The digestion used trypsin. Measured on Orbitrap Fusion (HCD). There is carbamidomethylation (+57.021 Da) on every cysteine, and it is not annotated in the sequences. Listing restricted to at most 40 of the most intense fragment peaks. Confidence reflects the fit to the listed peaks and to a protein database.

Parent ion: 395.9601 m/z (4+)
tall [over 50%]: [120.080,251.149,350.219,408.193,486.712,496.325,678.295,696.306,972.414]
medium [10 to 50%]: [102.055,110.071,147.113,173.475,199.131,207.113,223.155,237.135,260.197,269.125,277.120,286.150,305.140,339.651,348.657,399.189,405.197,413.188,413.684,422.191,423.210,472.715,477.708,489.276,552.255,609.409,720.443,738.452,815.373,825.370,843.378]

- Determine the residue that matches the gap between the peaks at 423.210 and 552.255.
  The observed gap, 129.045, agrees with the residue mass of glutamate (E), 129.043.

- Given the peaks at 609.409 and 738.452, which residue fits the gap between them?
  Measured gap 129.043 versus residue mass 129.043: a match to glutamate (E).

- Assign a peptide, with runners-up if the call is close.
  1. ERHEGSFEIVHIK | 99%

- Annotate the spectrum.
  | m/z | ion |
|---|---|
| 102.055 | a1 |
| 110.071 | H immonium |
| 120.080 | F immonium |
| 147.113 | y1 |
| 199.131 | y3++ |
| 223.155 | HI-CO internal |
| 237.135 | VH internal |
| 251.149 | HI internal |
| 260.197 | y2 |
| 269.125 | b2-NH3 |
| 277.120 | FE internal |
| 286.150 | b2 |
| 305.140 | b5++ |
| 339.651 | b6-H2O++ |
| 348.657 | b6++ |
| 350.219 | IVH internal |
| 405.197 | b3-H2O |
| 413.188 | b7-H2O++ |
| 422.191 | b7++ |
| 423.210 | b3 |
| 477.708 | b8-H2O++ |
| 486.712 | b8++ |
| 496.325 | y4 |
| 552.255 | b4 |
| 609.409 | y5 |
| 678.295 | b6-H2O |
| 696.306 | b6 |
| 720.443 | y6-H2O |
| 738.452 | y6 |
| 825.370 | b7-H2O |
| 843.378 | b7 |
| 972.414 | b8 |

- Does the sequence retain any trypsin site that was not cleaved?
  Cleavage was missed after R2, for a total of 1.

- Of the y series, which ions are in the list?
  y1, y2, y3, y4, y5 and y6.

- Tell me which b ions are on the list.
  b2, b3, b4, b5, b6, b7 and b8.